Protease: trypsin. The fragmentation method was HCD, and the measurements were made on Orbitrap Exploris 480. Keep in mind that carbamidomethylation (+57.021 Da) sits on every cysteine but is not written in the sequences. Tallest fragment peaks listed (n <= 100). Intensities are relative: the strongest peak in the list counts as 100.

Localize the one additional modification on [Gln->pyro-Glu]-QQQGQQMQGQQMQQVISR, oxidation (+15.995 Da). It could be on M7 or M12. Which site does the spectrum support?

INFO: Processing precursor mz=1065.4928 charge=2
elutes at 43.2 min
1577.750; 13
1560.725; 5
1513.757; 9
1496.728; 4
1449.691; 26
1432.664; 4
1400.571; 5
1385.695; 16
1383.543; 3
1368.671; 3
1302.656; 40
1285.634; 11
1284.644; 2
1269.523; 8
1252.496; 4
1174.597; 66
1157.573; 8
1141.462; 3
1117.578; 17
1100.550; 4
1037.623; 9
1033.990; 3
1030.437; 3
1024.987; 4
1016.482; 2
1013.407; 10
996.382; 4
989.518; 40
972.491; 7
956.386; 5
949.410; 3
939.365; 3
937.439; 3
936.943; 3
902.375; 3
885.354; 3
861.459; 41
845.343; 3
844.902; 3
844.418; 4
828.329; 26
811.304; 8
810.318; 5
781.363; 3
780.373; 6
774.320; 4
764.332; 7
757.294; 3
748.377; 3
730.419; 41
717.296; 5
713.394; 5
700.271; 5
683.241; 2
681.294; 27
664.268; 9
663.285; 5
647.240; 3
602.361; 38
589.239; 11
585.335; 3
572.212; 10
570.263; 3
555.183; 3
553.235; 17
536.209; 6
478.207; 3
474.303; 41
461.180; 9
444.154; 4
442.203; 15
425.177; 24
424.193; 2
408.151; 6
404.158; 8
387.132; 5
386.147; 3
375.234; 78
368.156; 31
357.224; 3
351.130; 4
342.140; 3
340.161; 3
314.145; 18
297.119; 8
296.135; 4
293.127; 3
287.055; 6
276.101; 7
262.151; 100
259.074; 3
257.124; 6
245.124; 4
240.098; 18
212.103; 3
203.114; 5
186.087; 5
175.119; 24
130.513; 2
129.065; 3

The modification is on M7: [Gln->pyro-Glu]-QQQGQQM[Oxidation]QGQQMQQVISR. What is seen for y(7) at 861.459, y(8) at 989.518 and y(10) at 1174.597 fits M7 and does not fit M12.

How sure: 99%
Annotation: 175.119 y(1) | 262.151 y(2) | 375.234 y(3) | 474.303 y(4) | 602.361 y(5) | 730.419 y(6) | 861.459 y(7) | 989.518 y(8) | 1117.578 y(9) | 1174.597 y(10) | 1302.656 y(11) | 1449.691 y(12) | 1577.750 y(13) | 240.098 b(2) | 368.156 b(3) | 425.177 b(4) | 553.235 b(5) | 681.294 b(6) | 828.329 b(7) | 956.386 b(8) | 1013.407 b(9) | 1141.462 b(10) | 1269.523 b(11) | 1400.571 b(12) | 245.124 y(2)-17 | 357.224 y(3)-18 | 585.335 y(5)-17 | 713.394 y(6)-17 | 972.491 y(8)-17 | 1100.550 y(9)-17 | 1157.573 y(10)-17 | 1284.644 y(11)-18 | 1285.634 y(11)-17 | 1385.695 y(12)-64 | 1432.664 y(12)-17 | 1513.757 y(13)-64 | 1560.725 y(13)-17 | 780.373 y(13)-18^2 | 936.943 y(16)-18^2 | 937.439 y(16)-17^2 | 351.130 b(3)-17 | 408.151 b(4)-17 | 536.209 b(5)-17 | 663.285 b(6)-18 | 664.268 b(6)-17 | 764.332 b(7)-64 | 810.318 b(7)-18 | 811.304 b(7)-17 | 939.365 b(8)-17 | 949.410 b(9)-64 | 996.382 b(9)-17 | 1252.496 b(11)-17 | 1383.543 b(12)-17 | 212.103 a(2) | 340.161 a(3) | 186.087 internal-QG | 257.124 internal-QQ | 276.101 internal-QM[Oxidation] | 314.145 internal-QQG | 404.158 internal-QQM[Oxidation] | 442.203 internal-QQGQ | 461.180 internal-GQQM[Oxidation]